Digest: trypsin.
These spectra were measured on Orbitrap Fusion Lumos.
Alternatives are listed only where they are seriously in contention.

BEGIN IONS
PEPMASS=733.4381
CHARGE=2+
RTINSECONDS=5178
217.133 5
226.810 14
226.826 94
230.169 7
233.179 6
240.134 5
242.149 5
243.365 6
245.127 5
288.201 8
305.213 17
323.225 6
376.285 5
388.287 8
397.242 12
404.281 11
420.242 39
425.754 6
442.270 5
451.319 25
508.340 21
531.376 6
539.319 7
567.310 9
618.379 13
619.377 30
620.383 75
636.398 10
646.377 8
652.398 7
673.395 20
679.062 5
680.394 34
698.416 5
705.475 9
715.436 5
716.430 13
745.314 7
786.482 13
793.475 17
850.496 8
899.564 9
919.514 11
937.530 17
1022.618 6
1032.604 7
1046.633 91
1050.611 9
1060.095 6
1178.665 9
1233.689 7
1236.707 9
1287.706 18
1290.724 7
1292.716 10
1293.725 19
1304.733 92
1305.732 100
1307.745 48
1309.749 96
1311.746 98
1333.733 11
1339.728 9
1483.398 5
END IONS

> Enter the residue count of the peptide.
Its length is 10 residues.

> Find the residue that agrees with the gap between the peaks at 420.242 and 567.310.
Subtraction gives 147.068, which matches the residue mass of phenylalanine (F) (147.068).

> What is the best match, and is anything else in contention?
[TMTpro]-DFLLGSLQLR, 99%

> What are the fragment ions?
288.20 (y2), 673.40 (y6), 786.48 (y7), 899.56 (y8), 1046.63 (y9), 420.24 (b1), 567.31 (b2), 680.39 (b3), 793.48 (b4), 850.50 (b5), 937.53 (b6), 1050.61 (b7), 1178.67 (b8), 919.51 (b6-H2O), 1032.60 (b7-H2O), 539.32 (a2), 652.40 (a3), 1022.62 (a7), 305.21 (intact tag)

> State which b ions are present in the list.
b1, b2, b3, b4, b5, b6, b7 and b8.